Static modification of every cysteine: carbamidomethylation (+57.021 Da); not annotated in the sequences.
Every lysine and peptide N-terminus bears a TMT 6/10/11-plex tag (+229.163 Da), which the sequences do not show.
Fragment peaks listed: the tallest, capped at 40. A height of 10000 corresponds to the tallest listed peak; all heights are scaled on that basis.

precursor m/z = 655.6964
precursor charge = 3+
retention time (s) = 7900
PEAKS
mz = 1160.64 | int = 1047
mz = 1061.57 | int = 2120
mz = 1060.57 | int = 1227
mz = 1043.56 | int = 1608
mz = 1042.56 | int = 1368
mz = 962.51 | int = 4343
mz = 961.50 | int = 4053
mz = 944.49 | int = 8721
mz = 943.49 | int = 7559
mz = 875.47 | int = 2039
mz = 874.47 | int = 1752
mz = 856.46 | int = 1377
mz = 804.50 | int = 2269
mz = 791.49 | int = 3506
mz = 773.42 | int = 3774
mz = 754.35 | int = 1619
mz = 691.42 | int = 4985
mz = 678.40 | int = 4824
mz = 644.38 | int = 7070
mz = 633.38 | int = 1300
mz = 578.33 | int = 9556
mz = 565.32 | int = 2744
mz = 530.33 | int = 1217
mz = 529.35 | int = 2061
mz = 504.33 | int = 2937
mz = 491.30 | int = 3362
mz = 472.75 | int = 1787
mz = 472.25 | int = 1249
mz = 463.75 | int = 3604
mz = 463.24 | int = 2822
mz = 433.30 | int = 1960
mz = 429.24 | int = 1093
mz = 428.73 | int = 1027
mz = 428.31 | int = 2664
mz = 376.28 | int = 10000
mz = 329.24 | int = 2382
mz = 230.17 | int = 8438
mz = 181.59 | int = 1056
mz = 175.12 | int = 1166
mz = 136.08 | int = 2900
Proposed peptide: YATLIYTNYEAGK
Confidence: 0.99
Molecular formula: C86[13C]8H143N17[15N]2O26
Explained intensity: 30%
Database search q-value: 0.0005
Residues whose order the peaks leave open: Y1-T3, Y6-Y9
Explained peaks: 136.08 (imm(Y)), 230.17 (whole tag), 376.28 (y1), 433.30 (y2), 504.33 (y3), 565.32 (b3), 633.38 (y4), 678.40 (b4), 791.49 (b5)
Probably co-isolated: VVTDETSVVLISDK [z=3] - 428.31 (b2), 491.30 (y2), 529.35 (b3), 578.33 (y3), 644.38 (b4), 691.42 (y4), 773.42 (b5), 804.50 (y5), 874.47 (b6), 961.50 (b7), 1060.57 (b8)

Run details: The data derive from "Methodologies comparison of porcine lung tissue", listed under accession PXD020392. The sample originates from Sus scrofa domesticus. The sample: material: lung tissue; tmt mix: control and hydrogen sulfide inhalation lung samples; fraction: fraction 4. Proteolysis: trypsin. For these measurements the instrument was Orbitrap Fusion Lumos and fragmentation was done by HCD.